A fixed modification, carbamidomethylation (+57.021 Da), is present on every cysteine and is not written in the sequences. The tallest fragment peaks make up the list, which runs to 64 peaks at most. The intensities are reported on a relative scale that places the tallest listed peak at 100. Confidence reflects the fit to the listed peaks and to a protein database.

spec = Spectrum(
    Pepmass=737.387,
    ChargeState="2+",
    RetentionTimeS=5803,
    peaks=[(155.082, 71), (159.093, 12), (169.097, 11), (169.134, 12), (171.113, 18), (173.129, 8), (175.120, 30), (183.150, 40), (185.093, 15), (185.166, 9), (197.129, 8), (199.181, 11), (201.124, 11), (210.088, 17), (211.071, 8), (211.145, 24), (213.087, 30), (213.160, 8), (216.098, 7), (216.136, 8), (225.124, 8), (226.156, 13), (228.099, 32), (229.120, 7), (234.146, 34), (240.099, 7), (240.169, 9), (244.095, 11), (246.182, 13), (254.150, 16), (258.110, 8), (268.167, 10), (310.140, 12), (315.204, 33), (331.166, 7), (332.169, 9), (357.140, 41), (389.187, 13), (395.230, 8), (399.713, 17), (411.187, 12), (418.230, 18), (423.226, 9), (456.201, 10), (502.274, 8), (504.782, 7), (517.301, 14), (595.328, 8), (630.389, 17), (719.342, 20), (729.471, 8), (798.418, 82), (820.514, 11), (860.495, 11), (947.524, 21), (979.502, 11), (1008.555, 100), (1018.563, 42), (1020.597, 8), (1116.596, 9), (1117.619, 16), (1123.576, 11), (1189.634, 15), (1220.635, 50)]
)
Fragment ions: 210.088: b(2)-H2O; 211.071: b(2)-NH3; 228.099: b(2); 246.182: y(2); 357.140: b(3); 389.187: int. VASM; 418.230: y(4); 517.301: y(5); 630.389: y(6); 860.495: y(8); 947.524: y(9); 1018.563: y(10); 1117.619: y(11)
Leading candidate: [+42.0106]-ANEVASMVLVGDVK
How sure: 0.80
Alternatives: nothing close
Observed mass: 1472.759 Da

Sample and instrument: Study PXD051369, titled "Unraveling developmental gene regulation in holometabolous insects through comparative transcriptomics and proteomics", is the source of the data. Source organism: Bombyx mori. Developmental time course of the silkworm Bombyx mori covering egg, larval, pupal and adult stages, profiled by paired proteomics and 3' RNA-seq from the same whole-animal samples. Five pooled replicates per timepoint were measured by label-free single-shot proteomics to characterise stage-specific protein dynamics and compare them with transcripts and with Drosophila melanogaster. Conditions of this sample: material: whole animal; time: pupa, day 3 post-pupation; stage: pupa. Proteolysis was carried out with trypsin. The measurements used Orbitrap Exploris 480 as the mass spectrometer and HCD for fragmentation.